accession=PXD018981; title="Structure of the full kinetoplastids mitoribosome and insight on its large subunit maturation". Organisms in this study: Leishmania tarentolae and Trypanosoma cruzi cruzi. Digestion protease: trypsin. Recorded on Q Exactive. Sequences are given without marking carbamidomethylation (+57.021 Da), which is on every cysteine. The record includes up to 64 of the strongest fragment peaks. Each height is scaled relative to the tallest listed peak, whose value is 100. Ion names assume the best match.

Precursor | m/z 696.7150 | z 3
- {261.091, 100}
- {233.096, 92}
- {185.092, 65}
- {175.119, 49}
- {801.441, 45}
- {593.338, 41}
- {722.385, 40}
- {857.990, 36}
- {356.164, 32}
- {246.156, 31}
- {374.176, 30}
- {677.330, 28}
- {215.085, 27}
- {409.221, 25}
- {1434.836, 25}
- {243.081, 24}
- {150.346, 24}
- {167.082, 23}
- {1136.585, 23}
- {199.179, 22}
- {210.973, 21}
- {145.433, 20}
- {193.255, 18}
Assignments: 175.119 [y(1) +R]; 409.221 [y(3) +AY]; 593.338 [y(5) +AL]; 722.385 [y(6) +E]; 801.441 [y(14)++]; 857.990 [y(15)++ +L]; 261.091 [b(2) +EM]; 374.176 [b(3) +I]; 243.081 [b(2)-H2O]; 356.164 [b(3)-H2O]; 1136.585 [b(10)-H2O]; 233.096 [a(2)]
ID: EMILNSNRPVLVEALAYR - 90%
Theoretical neutral mass: 2087.1197 Da
Precursor error: +1.6 ppm
Bonds covered: 7 of 17
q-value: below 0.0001
From protein: 2-oxoisovalerate dehydrogenase subunit alpha (LtaPh_2116300, A0A640KG17)
Organism: Leishmania tarentolae
Observed mass: 2087.123 Da